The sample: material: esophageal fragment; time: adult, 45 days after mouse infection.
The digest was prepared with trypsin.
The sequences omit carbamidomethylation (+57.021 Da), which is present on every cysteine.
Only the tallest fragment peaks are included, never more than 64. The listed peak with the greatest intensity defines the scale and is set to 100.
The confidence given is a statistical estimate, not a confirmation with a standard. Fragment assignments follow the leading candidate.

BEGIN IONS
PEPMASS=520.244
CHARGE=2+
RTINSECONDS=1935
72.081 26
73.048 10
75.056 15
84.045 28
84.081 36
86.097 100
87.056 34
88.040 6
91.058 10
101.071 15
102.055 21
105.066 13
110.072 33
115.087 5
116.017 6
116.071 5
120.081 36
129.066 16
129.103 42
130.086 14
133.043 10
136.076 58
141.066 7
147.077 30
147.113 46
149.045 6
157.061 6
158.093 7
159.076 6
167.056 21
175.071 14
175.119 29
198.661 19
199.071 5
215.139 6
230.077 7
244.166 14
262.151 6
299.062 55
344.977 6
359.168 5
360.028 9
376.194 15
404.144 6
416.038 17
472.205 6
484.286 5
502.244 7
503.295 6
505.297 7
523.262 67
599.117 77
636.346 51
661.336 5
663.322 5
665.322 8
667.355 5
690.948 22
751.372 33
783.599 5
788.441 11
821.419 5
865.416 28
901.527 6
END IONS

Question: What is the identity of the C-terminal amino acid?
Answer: R = arginine.

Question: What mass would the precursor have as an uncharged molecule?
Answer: 1038.473 Da, found by subtracting 1.00728 from the m/z and multiplying the difference by 2.

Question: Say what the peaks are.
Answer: {"175.119": "y1 +R", "262.151": "y2 +S", "376.194": "y3 +N", "523.262": "y4 +F", "636.346": "y5 +L", "751.372": "y6 +D", "865.416": "y7 +N", "175.071": "b2 +SS", "404.144": "b4 +ND", "158.093": "y1-NH3", "359.168": "y3-NH3", "157.061": "b2-H2O", "147.077": "a2", "86.097": "imm(L/I)", "87.056": "imm(N)", "88.040": "imm(D)", "120.081": "imm(F)"}

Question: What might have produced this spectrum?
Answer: SSNDLFNSR, probability 99%

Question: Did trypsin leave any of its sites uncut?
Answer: Zero missed sites.

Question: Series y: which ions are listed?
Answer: y1, y2, y3, y4, y5, y6 and y7.

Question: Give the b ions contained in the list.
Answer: b2 and b4.

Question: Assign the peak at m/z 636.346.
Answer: For m/z 636.346, the assignment is y5: the last 5 residues (LFNSR), charge 1+.